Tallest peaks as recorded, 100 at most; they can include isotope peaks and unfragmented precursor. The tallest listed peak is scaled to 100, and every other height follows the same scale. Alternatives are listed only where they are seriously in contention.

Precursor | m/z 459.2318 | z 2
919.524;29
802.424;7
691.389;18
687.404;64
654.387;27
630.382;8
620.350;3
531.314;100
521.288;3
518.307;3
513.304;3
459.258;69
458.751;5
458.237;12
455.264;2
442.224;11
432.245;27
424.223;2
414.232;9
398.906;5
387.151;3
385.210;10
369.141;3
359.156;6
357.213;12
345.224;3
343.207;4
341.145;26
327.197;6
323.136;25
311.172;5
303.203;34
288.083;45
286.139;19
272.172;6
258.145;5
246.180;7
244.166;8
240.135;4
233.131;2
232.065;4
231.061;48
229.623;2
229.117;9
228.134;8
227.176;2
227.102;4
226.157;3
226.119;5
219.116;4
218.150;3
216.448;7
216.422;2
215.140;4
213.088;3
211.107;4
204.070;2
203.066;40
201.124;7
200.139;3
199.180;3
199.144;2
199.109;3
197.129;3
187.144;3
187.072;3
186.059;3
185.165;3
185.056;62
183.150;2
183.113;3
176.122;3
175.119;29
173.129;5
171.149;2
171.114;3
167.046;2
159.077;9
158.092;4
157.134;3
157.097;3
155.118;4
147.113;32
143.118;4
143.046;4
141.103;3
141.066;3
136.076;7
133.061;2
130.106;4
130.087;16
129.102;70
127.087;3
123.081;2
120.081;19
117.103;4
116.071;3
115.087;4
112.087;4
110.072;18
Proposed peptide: DDGVVEGVK
Chance of being right: 99%
Close rivals: -
Formula: C38H64N10O16 | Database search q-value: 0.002 | Specificity: one end was not made by the enzyme
Labelled peaks:
147.113 → y1
246.180 → y2
303.203 → y3
432.245 → y4
531.314 → y5
630.382 → y6
687.404 → y7
802.424 → y8
231.061 → b2
288.083 → b3
387.151 → b4
129.102 → y1-H2O
130.087 → y1-NH3
414.232 → y4-H2O
513.304 → y5-H2O
369.141 → b4-H2O
203.066 → a2
359.156 → a4
157.097 → internal GV
159.077 → internal EG-CO
171.149 → internal VV-CO
187.072 → internal EG
199.144 → internal VV
201.124 → internal VE-CO
211.107 → internal VE-H2O
229.117 → internal VE
286.139 → internal VEG
385.210 → internal GVVE
130.106 → y1-H2O M+1
204.070 → a2 M+1
232.065 → b2 M+1

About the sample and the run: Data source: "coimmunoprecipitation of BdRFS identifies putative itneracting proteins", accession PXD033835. Species: Brachypodium distachyon. Recorded for this sample: material: leaf; health: healthy; extract: co-immunoprecipitation eluate, in-gel trypsin digest. enzyme=trypsin. For these measurements the instrument was Q Exactive HF. Multiply charged fragments may be listed at their singly charged m/z, since the data were charge-deconvoluted.